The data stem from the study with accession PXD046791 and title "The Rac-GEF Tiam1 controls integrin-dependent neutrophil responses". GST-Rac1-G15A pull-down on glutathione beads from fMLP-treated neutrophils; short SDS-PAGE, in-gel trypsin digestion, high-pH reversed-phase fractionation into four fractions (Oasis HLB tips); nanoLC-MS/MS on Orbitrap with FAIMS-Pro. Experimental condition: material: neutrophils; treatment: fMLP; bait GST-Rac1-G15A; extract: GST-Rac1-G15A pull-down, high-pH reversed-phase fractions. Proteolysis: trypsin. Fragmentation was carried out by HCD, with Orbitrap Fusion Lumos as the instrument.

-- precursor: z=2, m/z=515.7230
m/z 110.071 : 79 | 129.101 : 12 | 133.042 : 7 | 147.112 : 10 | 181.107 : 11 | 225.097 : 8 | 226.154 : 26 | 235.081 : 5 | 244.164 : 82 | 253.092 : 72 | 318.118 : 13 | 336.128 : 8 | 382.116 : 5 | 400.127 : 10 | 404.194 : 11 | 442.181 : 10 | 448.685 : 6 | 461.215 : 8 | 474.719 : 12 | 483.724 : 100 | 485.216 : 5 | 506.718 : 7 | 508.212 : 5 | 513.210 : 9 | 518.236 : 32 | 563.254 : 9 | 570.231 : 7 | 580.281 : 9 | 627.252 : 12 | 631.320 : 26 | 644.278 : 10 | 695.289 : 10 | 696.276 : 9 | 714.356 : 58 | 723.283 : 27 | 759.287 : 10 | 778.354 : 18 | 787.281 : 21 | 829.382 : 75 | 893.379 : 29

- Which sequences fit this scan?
  - HN[Deamidated]M[Oxidation]LGGC[Carbamidomethyl]PK	firm, 99%

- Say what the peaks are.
  110.071 is H immonium; 129.101 is y1-H2O; 133.042 is C(cam) immonium; 147.112 is y1; 225.097 is a2; 226.154 is y2-H2O; 235.081 is b2-H2O; 244.164 is y2; 253.092 is b2; 336.128 is b3-CH4SO; 382.116 is b3-H2O; 400.127 is b3; 404.194 is y3; 461.215 is y4; 483.724 is precursor-CH4SO++; 485.216 is a4; 506.718 is precursor-H2O++; 513.210 is b4; 518.236 is y5; 563.254 is b6-CH4SO; 570.231 is b5; 627.252 is b6; 631.320 is y6; 714.356 is y7-CH4SO; 723.283 is b7-CH4SO; 759.287 is a7; 778.354 is y7; 787.281 is b7; 829.382 is y8-CH4SO; 893.379 is y8

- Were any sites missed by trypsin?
  None present.

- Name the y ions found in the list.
  y1, y2, y3, y4, y5, y6, y7 and y8.